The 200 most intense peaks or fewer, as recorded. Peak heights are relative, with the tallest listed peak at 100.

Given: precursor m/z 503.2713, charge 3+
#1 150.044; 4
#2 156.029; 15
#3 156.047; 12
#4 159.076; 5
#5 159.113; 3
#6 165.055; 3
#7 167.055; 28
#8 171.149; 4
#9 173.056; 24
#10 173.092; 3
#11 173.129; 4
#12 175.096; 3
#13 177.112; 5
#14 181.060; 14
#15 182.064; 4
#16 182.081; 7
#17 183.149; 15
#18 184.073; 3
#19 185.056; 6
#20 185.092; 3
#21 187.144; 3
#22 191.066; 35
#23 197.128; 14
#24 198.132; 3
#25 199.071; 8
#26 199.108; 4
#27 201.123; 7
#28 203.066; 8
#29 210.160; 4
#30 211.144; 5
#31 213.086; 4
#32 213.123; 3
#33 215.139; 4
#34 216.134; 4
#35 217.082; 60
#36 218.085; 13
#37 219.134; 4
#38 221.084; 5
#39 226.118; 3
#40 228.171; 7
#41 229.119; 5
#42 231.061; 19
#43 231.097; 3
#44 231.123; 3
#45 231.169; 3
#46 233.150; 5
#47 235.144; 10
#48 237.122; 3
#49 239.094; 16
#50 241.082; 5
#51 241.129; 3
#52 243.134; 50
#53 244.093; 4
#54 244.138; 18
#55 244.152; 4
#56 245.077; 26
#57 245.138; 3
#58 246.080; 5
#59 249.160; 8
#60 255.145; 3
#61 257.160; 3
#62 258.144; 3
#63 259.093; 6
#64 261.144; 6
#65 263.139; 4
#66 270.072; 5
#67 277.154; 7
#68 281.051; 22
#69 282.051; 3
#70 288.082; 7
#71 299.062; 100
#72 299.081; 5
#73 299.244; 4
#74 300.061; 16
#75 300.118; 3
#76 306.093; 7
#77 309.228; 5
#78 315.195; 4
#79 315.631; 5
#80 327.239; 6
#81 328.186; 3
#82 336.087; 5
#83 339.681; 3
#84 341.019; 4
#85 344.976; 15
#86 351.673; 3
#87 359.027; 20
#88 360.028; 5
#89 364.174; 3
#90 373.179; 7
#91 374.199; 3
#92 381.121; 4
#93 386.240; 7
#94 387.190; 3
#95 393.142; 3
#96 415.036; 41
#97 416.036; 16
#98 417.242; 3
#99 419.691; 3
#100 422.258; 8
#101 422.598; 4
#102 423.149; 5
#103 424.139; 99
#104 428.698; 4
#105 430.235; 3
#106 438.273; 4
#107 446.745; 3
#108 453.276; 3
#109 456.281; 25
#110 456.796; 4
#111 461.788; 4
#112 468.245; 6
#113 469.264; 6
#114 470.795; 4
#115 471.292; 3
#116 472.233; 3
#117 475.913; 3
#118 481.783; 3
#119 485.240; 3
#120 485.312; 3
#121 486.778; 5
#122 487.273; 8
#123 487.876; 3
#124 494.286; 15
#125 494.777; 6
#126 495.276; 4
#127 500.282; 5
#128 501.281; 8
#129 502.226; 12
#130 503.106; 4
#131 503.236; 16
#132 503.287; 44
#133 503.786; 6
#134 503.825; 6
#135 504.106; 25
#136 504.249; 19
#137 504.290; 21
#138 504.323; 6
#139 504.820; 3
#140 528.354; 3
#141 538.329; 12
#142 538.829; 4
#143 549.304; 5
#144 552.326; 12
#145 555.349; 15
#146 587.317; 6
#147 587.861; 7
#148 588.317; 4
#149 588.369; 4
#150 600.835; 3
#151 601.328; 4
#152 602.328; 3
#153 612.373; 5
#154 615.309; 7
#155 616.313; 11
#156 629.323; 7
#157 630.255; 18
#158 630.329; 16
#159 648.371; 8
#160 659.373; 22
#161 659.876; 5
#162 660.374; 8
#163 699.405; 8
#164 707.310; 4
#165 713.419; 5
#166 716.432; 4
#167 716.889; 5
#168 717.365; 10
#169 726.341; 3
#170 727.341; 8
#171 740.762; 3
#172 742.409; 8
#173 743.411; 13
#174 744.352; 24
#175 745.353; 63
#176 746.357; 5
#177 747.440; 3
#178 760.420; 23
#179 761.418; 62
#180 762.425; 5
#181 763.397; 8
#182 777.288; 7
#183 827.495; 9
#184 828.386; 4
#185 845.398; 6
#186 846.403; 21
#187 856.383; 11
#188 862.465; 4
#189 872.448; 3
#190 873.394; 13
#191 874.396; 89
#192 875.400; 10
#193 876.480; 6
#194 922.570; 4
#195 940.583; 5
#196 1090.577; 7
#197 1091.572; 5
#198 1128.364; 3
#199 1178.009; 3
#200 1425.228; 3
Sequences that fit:
  KVVEVGSKIYVDDG - highly likely, 90%
Chemical formula: C67H110N16O23; Monoisotopic mass: 1506.7930 Da; Share of listed intensity explained: 12%; Protein's organism: Homo sapiens; Stretches of unproven order: K1-V2
Ions assigned:
  191.066 y2
  306.093 y3
  228.171 b2
  327.239 b3
  456.281 b4
  555.349 b5
  612.373 b6
  699.405 b7
  827.495 b8
  940.583 b9
  470.795 b9^2+
  552.326 b10^2+
  659.373 b12^2+
  716.889 b13^2+
  173.056 y2-18
  288.082 y3-18
  210.160 b2-18
  211.144 b2-17
  309.228 b3-18
  438.273 b4-18
  538.329 b5-17
  922.570 b9-18
  461.788 b9-18^2+
  299.244 a3
  659.876 b12^2+ 13C

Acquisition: Sample origin: Homo sapiens. Conditions of this sample: strain: LP-1; material: cell line MHC class I immunopeptides; extract: 50% acetonitrile C18 elution. The experiment did not involve protease digestion of the sample. Instrument: Q Exactive, HCD.